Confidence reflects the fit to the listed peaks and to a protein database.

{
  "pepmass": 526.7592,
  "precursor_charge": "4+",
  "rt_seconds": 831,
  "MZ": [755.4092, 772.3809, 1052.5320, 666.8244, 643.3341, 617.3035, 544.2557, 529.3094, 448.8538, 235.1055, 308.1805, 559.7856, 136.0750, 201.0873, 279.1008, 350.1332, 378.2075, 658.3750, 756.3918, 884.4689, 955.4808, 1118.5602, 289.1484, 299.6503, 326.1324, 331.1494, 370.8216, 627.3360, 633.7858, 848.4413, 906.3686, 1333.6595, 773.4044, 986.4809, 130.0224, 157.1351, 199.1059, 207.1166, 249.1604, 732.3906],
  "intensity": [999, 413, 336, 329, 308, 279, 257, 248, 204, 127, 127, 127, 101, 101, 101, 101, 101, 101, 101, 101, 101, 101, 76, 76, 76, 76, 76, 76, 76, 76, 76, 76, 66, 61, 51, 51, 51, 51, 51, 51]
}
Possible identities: {"C(pam)RVNVEVDYAEPEPERK": 0.99}
PTMs: propionamide on C1 | Cleavages seen: 8 of 16 | Precursor neutral mass: 2103.008 Da | Order not fixed by the main ion series: C1-R2, V3-N4, V7-D8, A10-E11, P12-E13, P14-K17
Fragment ions: 529.31 = y4+; 755.41 = y6+; 378.21 = y6++; 955.48 = y8+; 1118.56 = y9+; 559.79 = y9++; 666.82 = y11++; 331.15 = b2+; 544.26 = b4+; 643.33 = b5+; 772.38 = b6+; 986.48 = b8+; 201.09 = int. AE; 279.10 = int. DY; 350.13 = int. DYA; 136.08 = imm(Y)

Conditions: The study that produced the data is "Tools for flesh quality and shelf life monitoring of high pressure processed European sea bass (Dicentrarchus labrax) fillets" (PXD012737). The sample is from Dicentrarchus labrax. Sample conditions: run type: pooled QC. The proteins underwent trypsin digestion. Source instrument: TripleTOF 5600.